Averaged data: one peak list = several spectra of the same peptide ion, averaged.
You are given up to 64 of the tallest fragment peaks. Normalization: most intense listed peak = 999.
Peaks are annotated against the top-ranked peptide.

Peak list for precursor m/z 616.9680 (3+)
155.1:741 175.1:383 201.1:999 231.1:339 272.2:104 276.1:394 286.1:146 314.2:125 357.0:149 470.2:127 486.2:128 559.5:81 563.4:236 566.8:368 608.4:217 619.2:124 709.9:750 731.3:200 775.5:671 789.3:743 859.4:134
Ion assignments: 201.1 (b2) | 709.9 (y13++) | 789.3 (y7) | 775.5 (y14++) | 276.1 (y2) | 563.4 (y5) | 272.2 (a3)
Best hit: EAVMATAEEKPESTVEK (90%)
Monoisotopic mass: 1847.8823 Da
Stretches of unproven order: E1-A2, A5-K10, P11-E12, S13-V15, E16-K17

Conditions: The sample comes from Zea mays. Fragmentation: HCD. Low-resolution MS/MS; allow 0.5 m/z on fragment masses.